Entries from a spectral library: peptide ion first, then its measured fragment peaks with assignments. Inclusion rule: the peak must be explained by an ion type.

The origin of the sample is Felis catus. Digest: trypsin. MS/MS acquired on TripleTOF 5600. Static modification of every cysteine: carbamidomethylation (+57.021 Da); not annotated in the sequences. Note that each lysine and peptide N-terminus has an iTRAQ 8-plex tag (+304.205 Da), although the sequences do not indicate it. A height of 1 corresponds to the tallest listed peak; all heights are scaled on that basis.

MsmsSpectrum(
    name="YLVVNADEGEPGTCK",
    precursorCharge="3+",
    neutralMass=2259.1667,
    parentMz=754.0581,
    peak_mz=[155.083, 186.086, 187.070, 245.076, 256.128, 301.112, 451.311, 468.277, 581.359, 611.350, 652.435, 680.431, 712.397, 769.411, 779.508, 848.463, 866.468, 893.543],
    intensity=[0.18, 0.12, 0.11, 0.14, 0.12, 0.10, 0.38, 0.82, 1.00, 0.26, 0.14, 0.75, 0.09, 0.21, 0.24, 0.13, 0.41, 0.16],
    assignment=["int(PG)", "int(NA)", "int(AD)", "int(DE)", "int(PGT)", "int(NAD)", "y1", "b1", "b2", "y2", "a3", "b3", "y3", "y4", "b4", "y5-H2O", "y5", "b5"]
)
Confidence: 0.99

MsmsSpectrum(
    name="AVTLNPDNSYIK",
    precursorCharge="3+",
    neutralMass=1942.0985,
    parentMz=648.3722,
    peak_mz=[136.076, 213.087, 305.211, 327.128, 376.248, 447.322, 451.317, 475.318, 558.350, 564.396, 576.357, 727.469, 803.505],
    intensity=[0.61, 0.21, 0.23, 0.16, 0.73, 0.13, 1.00, 0.46, 0.25, 0.39, 0.27, 0.11, 0.38],
    assignment=["imm(Y)", "int(PD)", "intact tag", "int(NPD)", "b1", "a2", "y1", "b2", "b3-H2O", "y2", "b3", "y3", "b5"]
)
Confidence: 0.99

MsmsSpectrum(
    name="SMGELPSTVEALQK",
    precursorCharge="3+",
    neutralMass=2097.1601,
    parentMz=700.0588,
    peak_mz=[201.123, 229.119, 305.210, 392.241, 451.316, 523.282, 562.348, 579.373, 580.300, 681.350, 692.464, 709.348, 763.500, 822.431, 892.542, 1089.552],
    intensity=[0.05, 0.08, 0.08, 0.13, 0.40, 0.08, 0.25, 0.15, 0.10, 0.11, 0.10, 0.90, 0.11, 1.00, 0.06, 0.23],
    assignment=["int(TV)", "int(VE)", "intact tag", "b1", "y1", "b2", "y2-NH3", "y2", "b3", "a4", "y3", "b4", "y4", "b5", "y5", "b8-H2O"]
)
Confidence: 0.99

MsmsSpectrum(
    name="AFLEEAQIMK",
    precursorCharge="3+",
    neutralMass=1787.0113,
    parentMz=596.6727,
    peak_mz=[305.209, 376.247, 451.316, 495.327, 523.313, 582.354, 636.399, 695.436, 765.428, 894.479, 965.522],
    intensity=[0.32, 0.83, 1.00, 0.15, 0.91, 0.67, 0.50, 0.18, 0.37, 0.32, 0.15],
    assignment=["intact tag", "b1", "y1", "a2", "b2", "y2", "b3", "y3", "b4", "b5", "b6"]
)
Confidence: 0.99